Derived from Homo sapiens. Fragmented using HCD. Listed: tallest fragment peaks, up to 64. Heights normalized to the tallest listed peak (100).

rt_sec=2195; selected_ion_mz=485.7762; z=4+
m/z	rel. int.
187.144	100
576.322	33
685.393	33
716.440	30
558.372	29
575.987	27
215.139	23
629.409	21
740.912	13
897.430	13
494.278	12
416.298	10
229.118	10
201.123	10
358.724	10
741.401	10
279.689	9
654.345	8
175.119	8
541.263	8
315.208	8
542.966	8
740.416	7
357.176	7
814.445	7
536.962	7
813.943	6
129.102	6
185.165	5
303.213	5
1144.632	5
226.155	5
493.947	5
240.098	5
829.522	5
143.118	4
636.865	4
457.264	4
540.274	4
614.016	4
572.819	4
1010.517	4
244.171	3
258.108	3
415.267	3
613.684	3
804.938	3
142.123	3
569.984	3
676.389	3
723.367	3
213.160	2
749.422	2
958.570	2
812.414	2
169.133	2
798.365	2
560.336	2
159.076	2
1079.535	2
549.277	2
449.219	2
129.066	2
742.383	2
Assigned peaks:
- 159.076: internal-SA
- 175.119: y_1
- 185.165: internal-LV-CO
- 187.144: a_2
- 201.123: internal-LS
- 213.160: internal-LV
- 215.139: b_2
- 226.155: internal-PK
- 229.118: internal-VE
- 240.098: internal-EQ-H2O
- 244.171: y_4++
- 258.108: internal-EQ
- 279.689: y_5++
- 303.213: y_2
- 315.208: y_6++
- 357.176: internal-VEQ
- 358.724: y_7++
- 415.267: y_8++
- 416.298: y_3
- 457.264: y_13+++
- 541.263: internal-PKGEE
- 542.966: y_15+++
- 558.372: y_5
- 572.819: y_11++
- 575.987: y_16+++
- 576.322: y_16+++ isotope
- 613.684: y_17+++
- 614.016: y_17+++ isotope
- 629.409: y_6
- 636.865: y_12++
- 654.345: internal-PKGEEL
- 676.389: y_13-H2O++
- 685.393: y_13++
- 716.440: y_7
- 740.416: y_14-H2O++
- 740.912: y_14-NH3++
- 749.422: y_14++
- 804.938: y_15-H2O++
- 813.943: y_15++
- 814.445: y_15++ isotope
- 829.522: y_8
- 958.570: y_9
- 1144.632: y_11
Proposed sequence: TLVEQPKGEELSAAAIKR (prob. 99%)
Elemental formula: C84H146N24O28
Theoretical neutral mass: 1939.0738 Da
Explained intensity: 85%
Bond coverage: 16 of 17
Taxon: Homo sapiens
Measured neutral mass: 1939.076 Da
Order not fixed by the main ion series: G8-E9